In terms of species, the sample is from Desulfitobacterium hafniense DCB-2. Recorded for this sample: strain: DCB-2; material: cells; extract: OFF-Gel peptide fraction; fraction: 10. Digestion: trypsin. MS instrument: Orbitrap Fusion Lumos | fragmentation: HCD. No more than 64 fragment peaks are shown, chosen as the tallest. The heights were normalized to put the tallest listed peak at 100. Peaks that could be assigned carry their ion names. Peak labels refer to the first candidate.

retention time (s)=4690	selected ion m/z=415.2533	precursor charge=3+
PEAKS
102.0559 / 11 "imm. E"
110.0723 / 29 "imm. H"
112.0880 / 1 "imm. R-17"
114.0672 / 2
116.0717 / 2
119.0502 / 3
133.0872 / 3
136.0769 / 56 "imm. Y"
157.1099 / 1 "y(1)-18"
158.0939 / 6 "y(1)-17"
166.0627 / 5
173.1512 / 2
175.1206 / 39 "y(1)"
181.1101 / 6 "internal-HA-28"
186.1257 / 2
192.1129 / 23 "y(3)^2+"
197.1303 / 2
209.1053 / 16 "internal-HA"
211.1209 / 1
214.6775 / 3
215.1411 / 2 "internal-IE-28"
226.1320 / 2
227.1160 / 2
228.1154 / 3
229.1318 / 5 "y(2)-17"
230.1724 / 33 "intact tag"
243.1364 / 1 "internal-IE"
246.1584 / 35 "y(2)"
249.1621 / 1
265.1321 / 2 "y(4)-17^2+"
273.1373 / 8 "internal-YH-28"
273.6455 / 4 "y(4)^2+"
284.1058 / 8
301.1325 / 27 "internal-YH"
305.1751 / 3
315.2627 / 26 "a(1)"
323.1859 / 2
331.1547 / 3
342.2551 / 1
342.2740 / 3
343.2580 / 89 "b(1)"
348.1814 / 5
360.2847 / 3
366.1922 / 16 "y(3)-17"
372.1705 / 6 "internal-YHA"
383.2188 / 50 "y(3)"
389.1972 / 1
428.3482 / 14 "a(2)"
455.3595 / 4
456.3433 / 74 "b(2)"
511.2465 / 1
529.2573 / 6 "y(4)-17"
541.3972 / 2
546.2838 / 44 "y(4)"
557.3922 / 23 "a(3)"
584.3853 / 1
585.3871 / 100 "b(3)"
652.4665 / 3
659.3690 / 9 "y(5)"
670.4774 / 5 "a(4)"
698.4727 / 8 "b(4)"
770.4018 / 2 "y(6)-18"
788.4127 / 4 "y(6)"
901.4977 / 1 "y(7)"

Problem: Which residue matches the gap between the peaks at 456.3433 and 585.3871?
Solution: The gap is 129.0438, which matches glutamate (E), residue mass 129.0426.

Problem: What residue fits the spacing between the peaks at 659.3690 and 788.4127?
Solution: Observed difference: 129.0437. Matching residue: glutamate (E). Residue mass: 129.0426.

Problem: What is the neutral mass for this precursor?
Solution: Mass (neutral) 1242.738 Da, computed as (m/z − 1.00728) × 3.

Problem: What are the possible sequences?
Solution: [TMT6plex]-LIEIYHAR, 99%

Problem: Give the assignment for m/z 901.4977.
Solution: The peak at m/z 901.4977 comes from y(7), that is, the last 7 residues (IEIYHAR), charge 1+.

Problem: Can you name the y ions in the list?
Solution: y1, y2, y3, y4, y5, y6 and y7.

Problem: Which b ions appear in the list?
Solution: b1, b2, b3 and b4.

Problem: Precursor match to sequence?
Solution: The calculated m/z is 415.2502, so the error is +7.5 ppm.